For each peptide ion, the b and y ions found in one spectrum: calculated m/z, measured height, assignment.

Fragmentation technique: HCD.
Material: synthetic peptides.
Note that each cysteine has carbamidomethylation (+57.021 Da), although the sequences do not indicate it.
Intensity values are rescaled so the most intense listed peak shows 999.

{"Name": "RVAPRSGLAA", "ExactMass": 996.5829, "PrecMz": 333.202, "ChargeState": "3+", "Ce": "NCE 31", "mz_array": [837.505, 724.421, 454.775, 424.267, 419.256, 362.714, 334.204, 327.214, 290.688, 256.177, 161.092], "intensity_array": [121, 164, 176, 28, 735, 999, 106, 133, 138, 30, 221], "label": ["b_8+", "b_7+", "b_9++", "b_4+", "b_8++", "b_7++", "b_6++", "b_3+", "b_5++", "b_2+", "y_2+"]}

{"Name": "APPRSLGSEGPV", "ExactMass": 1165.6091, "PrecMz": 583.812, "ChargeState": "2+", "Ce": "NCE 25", "mz_array": [998.527, 952.485, 901.474, 895.463, 766.421, 679.389, 658.341, 622.367, 548.293, 545.257, 525.272, 509.283, 499.767, 488.235, 476.746, 448.235, 422.251, 401.203, 272.160, 215.139, 169.097], "intensity_array": [781, 999, 25, 847, 151, 104, 18, 187, 602, 113, 309, 19, 107, 55, 196, 50, 40, 80, 651, 937, 257], "label": ["y_10+", "b_10+", "y_9+", "b_9+", "b_8+", "b_7+", "y_7+", "b_6+", "y_11++", "y_6+", "b_11++", "b_5+", "y_10++", "y_5+", "b_10++", "b_9++", "b_4+", "y_4+", "y_3+", "y_2+", "b_2+"]}

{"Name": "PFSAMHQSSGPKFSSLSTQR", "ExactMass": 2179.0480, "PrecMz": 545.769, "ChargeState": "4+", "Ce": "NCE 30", "mz_array": [925.474, 889.436, 823.916, 778.405, 755.386, 695.006, 691.373, 691.357, 671.297, 647.841, 645.983, 604.341, 593.293, 575.814, 549.613, 534.238, 515.724, 491.257, 432.230, 404.225, 403.198, 400.181, 336.152, 332.160, 303.178, 246.132, 245.128, 175.119], "intensity_array": [501, 136, 193, 974, 301, 432, 896, 896, 129, 132, 316, 507, 146, 107, 118, 148, 110, 999, 74, 168, 164, 101, 110, 114, 110, 50, 298, 529], "label": ["y_8+", "y_16++", "y_15++", "y_7+", "y_14++", "y_19+++", "y_6+", "y_13++", "b_6+", "y_12++", "y_18+++", "y_5+", "y_16+++", "y_10++", "y_15+++", "b_5+", "b_10++", "y_4+", "y_12+++", "y_3+", "b_4+", "b_7++", "b_6++", "b_3+", "y_2+", "y_4++", "b_2+", "y_1+"]}

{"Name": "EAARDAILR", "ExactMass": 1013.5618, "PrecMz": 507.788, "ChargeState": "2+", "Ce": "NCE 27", "mz_array": [840.457, 727.373, 614.289, 587.351, 543.252, 472.324, 443.267, 428.225, 288.203, 201.087, 175.119], "intensity_array": [897, 435, 147, 422, 464, 653, 816, 145, 205, 148, 999], "label": ["b_8+", "b_7+", "b_6+", "y_5+", "b_5+", "y_4+", "y_8++", "b_4+", "y_2+", "b_2+", "y_1+"]}

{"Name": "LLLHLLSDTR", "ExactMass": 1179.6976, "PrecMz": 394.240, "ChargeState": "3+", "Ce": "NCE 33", "mz_array": [841.453, 704.394, 591.310, 534.314, 478.226, 477.772, 477.318, 421.230, 276.167, 227.175, 175.119], "intensity_array": [103, 629, 385, 68, 213, 52, 128, 433, 999, 85, 200], "label": ["y_7+", "y_6+", "y_5+", "y_9++", "y_4+", "y_8++", "b_4+", "y_7++", "y_2+", "b_2+", "y_1+"]}

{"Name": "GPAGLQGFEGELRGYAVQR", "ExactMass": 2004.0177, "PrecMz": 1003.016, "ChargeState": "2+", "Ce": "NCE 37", "mz_array": [1830.913, 1603.786, 1532.749, 1481.750, 1312.664, 1277.660, 1148.617, 974.505, 962.553, 925.979, 890.460, 861.950, 857.415, 805.408, 741.378, 693.368, 639.333, 636.346, 574.812, 524.283, 473.283, 402.246, 396.224, 303.178, 283.140, 226.119, 175.119, 155.081], "intensity_array": [55, 46, 109, 66, 66, 45, 123, 92, 128, 68, 152, 47, 39, 100, 120, 572, 59, 140, 333, 73, 148, 121, 292, 182, 498, 498, 999, 463], "label": ["b_18+", "b_16+", "b_15+", "y_13+", "b_13+", "y_11+", "y_10+", "y_18++", "y_8+", "y_17++", "y_16++", "y_15++", "b_9+", "y_14++", "y_13++", "y_6+", "y_11++", "y_5+", "y_10++", "b_6+", "y_4+", "y_3+", "b_5+", "y_2+", "b_4+", "b_3+", "y_1+", "b_2+"]}

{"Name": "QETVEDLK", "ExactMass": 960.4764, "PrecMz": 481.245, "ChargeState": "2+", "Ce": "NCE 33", "mz_array": [833.425, 704.383, 603.335, 587.267, 504.266, 375.224, 359.156, 352.695, 260.197, 258.108, 147.113], "intensity_array": [68, 464, 330, 26, 718, 258, 26, 49, 999, 112, 609], "label": ["y_7+", "y_6+", "y_5+", "b_5+", "y_4+", "y_3+", "b_3+", "y_6++", "y_2+", "b_2+", "y_1+"]}

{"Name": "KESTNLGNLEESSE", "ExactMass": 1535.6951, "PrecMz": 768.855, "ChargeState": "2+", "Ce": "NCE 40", "mz_array": [1215.585, 1086.543, 957.500, 844.416, 730.373, 695.328, 673.352, 560.267, 479.254, 451.167, 446.225, 422.712, 365.690, 345.177, 322.124, 258.145, 235.092, 148.060], "intensity_array": [12, 62, 127, 424, 158, 31, 191, 160, 104, 19, 60, 40, 24, 84, 111, 99, 971, 999], "label": ["b_11+", "b_10+", "b_9+", "b_8+", "b_7+", "b_13++", "b_6+", "b_5+", "b_9++", "y_4+", "b_4+", "b_8++", "b_7++", "b_3+", "y_3+", "b_2+", "y_2+", "y_1+"]}

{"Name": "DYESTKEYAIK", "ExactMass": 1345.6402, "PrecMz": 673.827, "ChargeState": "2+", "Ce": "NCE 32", "mz_array": [1200.542, 1087.458, 1068.557, 1016.421, 939.515, 853.357, 852.483, 751.435, 623.340, 616.314, 534.782, 494.297, 470.261, 408.140, 331.234, 279.098, 260.197, 147.113], "intensity_array": [132, 272, 413, 119, 679, 209, 222, 174, 175, 392, 281, 158, 132, 283, 102, 617, 314, 999], "label": ["b_10+", "b_9+", "y_9+", "b_8+", "y_8+", "b_7+", "y_7+", "y_6+", "y_5+", "y_10++", "y_9++", "y_4+", "y_8++", "b_3+", "y_3+", "b_2+", "y_2+", "y_1+"]}

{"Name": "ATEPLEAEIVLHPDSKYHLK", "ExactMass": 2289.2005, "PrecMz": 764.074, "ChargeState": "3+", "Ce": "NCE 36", "mz_array": [1649.901, 1336.737, 1237.669, 1124.585, 1053.546, 995.044, 987.526, 946.517, 890.473, 889.975, 825.454, 789.936, 775.446, 725.414, 688.414, 668.872, 619.338, 562.796, 560.319, 512.271, 494.267, 397.256, 302.135, 260.197, 173.092, 147.113], "intensity_array": [35, 114, 170, 285, 35, 84, 999, 106, 194, 124, 114, 45, 203, 88, 31, 71, 50, 99, 114, 85, 133, 217, 38, 146, 163, 220], "label": ["y_14+", "y_11+", "y_10+", "y_9+", "b_10+", "y_17++", "y_8+", "y_16++", "y_7+", "y_15++", "y_14++", "y_13++", "y_6+", "y_12++", "y_5+", "y_11++", "y_10++", "y_9++", "y_4+", "b_5+", "y_8++", "y_3+", "b_3+", "y_2+", "b_2+", "y_1+"]}

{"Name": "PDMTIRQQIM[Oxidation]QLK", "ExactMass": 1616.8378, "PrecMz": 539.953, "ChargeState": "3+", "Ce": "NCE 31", "mz_array": [1083.562, 970.477, 904.492, 760.900, 703.386, 679.831, 648.375, 637.866, 615.802, 587.342, 542.284, 535.291, 530.800, 485.742, 445.175, 388.255, 344.127, 324.691, 260.197, 213.087, 147.113], "intensity_array": [47, 65, 16, 999, 625, 15, 37, 296, 74, 113, 107, 61, 64, 120, 18, 35, 57, 10, 114, 422, 155], "label": ["b_9+", "b_8+", "y_7+", "y_12++", "y_11++", "b_11++", "y_5+", "y_10++", "b_10++", "y_9++", "b_9++", "y_4+", "y_8++", "b_8++", "b_4+", "y_3+", "b_3+", "y_5++", "y_2+", "b_2+", "y_1+"]}

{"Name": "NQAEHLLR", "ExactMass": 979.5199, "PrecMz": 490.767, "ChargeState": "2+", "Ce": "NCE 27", "mz_array": [866.484, 806.416, 738.426, 693.331, 667.389, 580.247, 538.346, 443.188, 433.746, 401.287, 369.716, 334.198, 314.146, 288.203, 269.677, 243.109, 175.119], "intensity_array": [17, 50, 999, 53, 330, 42, 282, 46, 133, 98, 77, 15, 125, 89, 18, 454, 105], "label": ["y_7+", "b_7+", "y_6+", "b_6+", "y_5+", "b_5+", "y_4+", "b_4+", "y_7++", "y_3+", "y_6++", "y_5++", "b_3+", "y_2+", "y_4++", "b_2+", "y_1+"]}

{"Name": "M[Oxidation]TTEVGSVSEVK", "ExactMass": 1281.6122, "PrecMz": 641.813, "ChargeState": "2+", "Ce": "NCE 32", "mz_array": [1135.584, 1034.536, 933.489, 804.446, 705.378, 648.356, 561.324, 479.181, 462.256, 375.224, 350.138, 249.090, 246.181, 147.113], "intensity_array": [126, 470, 385, 488, 999, 142, 100, 124, 373, 131, 65, 619, 296, 246], "label": ["y_11+", "y_10+", "y_9+", "y_8+", "y_7+", "y_6+", "y_5+", "b_4+", "y_4+", "y_3+", "b_3+", "b_2+", "y_2+", "y_1+"]}